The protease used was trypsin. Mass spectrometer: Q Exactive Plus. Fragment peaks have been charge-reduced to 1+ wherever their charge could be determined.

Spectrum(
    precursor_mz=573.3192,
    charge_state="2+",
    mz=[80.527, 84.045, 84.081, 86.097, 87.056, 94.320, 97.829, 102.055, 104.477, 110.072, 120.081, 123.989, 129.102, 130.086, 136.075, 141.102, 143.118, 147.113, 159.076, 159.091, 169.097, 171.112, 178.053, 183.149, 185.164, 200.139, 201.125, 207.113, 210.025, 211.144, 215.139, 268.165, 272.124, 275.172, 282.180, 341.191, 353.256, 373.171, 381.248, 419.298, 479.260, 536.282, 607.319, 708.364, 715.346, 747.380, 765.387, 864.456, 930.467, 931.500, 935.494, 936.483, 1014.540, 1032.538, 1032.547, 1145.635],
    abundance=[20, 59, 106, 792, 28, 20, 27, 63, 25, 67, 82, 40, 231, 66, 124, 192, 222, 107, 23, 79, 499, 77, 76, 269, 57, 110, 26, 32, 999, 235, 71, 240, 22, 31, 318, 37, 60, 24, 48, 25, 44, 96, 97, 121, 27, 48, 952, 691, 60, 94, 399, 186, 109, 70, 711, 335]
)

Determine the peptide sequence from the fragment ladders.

Since the precursor at m/z 573.3192 has charge 2+, its neutral mass is 1144.624 Da.

y-ion series, C-terminus onward, starting at 19.018 (water plus a proton):
y1 147.113: +128.095 = K
y 275.172: +128.059 = a gap that fits Q, or A + G (order open)
y 479.260: +204.088 = a gap that fits F + G (order open)
y 536.282: +57.022 = G
y 607.319: +71.037 = A
y 708.364: +101.045 = T
y 765.387: +57.023 = G
y 864.456: +99.069 = V
y 935.494: +71.038 = A
y 1032.547: +97.053 = P
Last y -> MH+ (whole peptide): 113.08 = L/I

For the b series, read from the N-terminus and start from a proton (1.007):
b2 211.144: +210.137 = a gap that fits L/I + P (order open)
b3 282.180: +71.036 = A
b4 381.248: +99.068 = V

These singly charged ions give only part of the sequence: LPAVGTAG[204.088][128.059]K. Each L may be isoleucine.

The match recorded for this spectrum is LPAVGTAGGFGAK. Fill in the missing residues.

The gap of 204.088 is GF, calculated 204.090.
The gap of 128.059 is GA, calculated 128.059.
Calculated mass 1144.624 Da; observed 1144.624 Da.

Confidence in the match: very strong
Assigned peaks: y9 765.39, Imm-L/I 86.10, y12 1032.55, y10 864.46, internal PA 169.10, y11 935.49, precursor 1145.64, b3 282.18, a2 183.15, internal PAV 268.17, b2 211.14, y1-H2O 129.10, internal AV-CO 143.12, internal PA-CO 141.10, y8 708.36, y2-H2O 200.14, y12-H2O 1014.54, y1 147.11, Imm-K-NH3 84.08, y7 607.32, y6 536.28, Imm-F 120.08, internal AV 171.11, y1-NH3 130.09, a4 353.26, y9-H2O 747.38, b4 381.25, y5 479.26, y3 275.17, y2-NH3 201.13, internal GT 159.08